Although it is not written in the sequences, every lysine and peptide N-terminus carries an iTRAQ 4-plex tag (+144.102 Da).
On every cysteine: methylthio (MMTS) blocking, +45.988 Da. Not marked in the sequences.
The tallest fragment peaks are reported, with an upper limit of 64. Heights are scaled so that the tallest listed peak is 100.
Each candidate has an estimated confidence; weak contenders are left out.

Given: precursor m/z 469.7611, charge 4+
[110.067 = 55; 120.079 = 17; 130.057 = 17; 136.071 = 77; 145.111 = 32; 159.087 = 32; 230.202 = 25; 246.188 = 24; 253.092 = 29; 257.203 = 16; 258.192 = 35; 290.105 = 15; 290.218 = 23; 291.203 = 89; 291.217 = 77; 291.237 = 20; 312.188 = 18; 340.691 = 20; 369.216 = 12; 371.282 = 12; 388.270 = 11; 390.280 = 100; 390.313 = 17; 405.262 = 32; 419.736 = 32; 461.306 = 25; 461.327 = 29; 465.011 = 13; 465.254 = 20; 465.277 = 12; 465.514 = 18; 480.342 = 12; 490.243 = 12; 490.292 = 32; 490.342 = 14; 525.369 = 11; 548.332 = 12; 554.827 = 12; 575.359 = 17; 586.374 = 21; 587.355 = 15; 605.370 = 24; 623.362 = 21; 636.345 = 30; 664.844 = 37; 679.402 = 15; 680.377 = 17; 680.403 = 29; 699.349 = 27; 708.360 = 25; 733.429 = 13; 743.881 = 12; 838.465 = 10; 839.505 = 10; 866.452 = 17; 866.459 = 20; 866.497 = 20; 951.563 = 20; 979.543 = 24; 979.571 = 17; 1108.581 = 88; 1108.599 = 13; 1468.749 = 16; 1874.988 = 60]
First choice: LIHDGWLEYGSAVK [confident, 99%]
Elemental formula: C82[13C]6H134N20[15N]2O23 | Mass error: +1.0 ppm | Intensity explained: 38% | Backbone bonds with an ion: 12 of 13 | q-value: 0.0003 | Precursor neutral mass: 1875.015 Da
Assigned peaks:
  145.111 tag ion
  230.202 a(1)
  258.192 b(1)
  291.217 y(1)
  312.188 b(4)++
  340.691 b(5)++
  371.282 b(2)
  390.280 y(2)
  461.327 y(3)
  465.254 precursor-H2O++++
  480.342 a(3)
  587.355 y(5)-H2O
  605.370 y(5)
  623.362 b(4)
  664.844 b(10)++
  680.377 b(5)
  699.349 b(11)-H2O++
  708.360 b(11)++
  743.881 b(12)++
  838.465 a(6)
  866.459 b(6)
  979.543 b(7)
  1108.599 b(8)
  1468.749 b(12)-H2O

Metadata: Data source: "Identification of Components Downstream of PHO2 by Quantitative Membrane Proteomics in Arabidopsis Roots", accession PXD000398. The sample was sourced from Arabidopsis thaliana. The sample: material: root; fraction: SCX fraction 48. The peptides result from digestion with trypsin. The instrument in this experiment was TripleTOF 5600.